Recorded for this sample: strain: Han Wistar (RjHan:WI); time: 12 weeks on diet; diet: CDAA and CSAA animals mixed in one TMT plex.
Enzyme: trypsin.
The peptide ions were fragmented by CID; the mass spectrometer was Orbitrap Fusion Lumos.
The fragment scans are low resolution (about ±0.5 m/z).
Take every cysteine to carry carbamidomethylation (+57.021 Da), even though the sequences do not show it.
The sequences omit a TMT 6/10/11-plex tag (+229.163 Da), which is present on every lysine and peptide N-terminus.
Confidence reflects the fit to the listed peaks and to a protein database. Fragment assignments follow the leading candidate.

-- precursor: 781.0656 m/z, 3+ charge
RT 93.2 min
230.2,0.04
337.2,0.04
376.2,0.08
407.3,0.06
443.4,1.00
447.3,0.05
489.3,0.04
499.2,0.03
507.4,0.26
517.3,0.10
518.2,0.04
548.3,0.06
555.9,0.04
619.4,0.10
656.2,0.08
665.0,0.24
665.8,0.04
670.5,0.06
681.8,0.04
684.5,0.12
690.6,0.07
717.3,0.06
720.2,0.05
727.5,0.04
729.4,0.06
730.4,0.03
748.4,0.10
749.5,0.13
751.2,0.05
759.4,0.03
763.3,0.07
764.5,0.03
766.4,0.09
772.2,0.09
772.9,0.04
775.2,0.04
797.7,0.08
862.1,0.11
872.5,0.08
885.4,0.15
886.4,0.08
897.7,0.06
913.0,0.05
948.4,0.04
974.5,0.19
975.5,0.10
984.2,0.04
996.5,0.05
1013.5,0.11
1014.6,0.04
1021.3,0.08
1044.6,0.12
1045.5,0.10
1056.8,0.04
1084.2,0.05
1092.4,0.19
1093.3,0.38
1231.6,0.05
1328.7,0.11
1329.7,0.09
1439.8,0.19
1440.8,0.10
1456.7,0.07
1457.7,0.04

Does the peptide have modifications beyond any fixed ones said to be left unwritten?
Negative.

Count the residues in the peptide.
Peptide length = 17 residues.

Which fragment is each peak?
376.2 y1 +K, 447.3 y2 +A, 548.3 y3 +T, 619.4 y4 +A, 748.4 y5 +E, 974.5 y7 +PE, 1231.6 y9 +PC, 1328.7 y10 +P, 665.0 y10++, 1456.7 y11 +Q, 729.4 y11++, 913.0 y14++ +RPD, 1021.3 y16++ +SE, 517.3 b3 +ASE, 337.2 b4++ +R, 885.4 b6 +PD, 443.4 b6++, 1013.5 b7 +Q, 507.4 b7++, 555.9 b8++ +P, 684.5 b10++ +PC, 797.7 b12++ +PE, 862.1 b13++ +E, 897.7 b14++ +A, 1439.8 y11-NH3, 499.2 b3-H2O, 996.5 b7-NH3, 489.3 a3, 518.2 b3 iso1, 886.4 b6 iso1, 975.5 y7 iso1, 1014.6 b7 iso1, 1329.7 y10 iso1, 1440.8 y11-NH3 iso1, 1457.7 y11 iso1

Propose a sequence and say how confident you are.
ASERPDQPPCPEEATAK
How sure: near certain
Other contenders: none close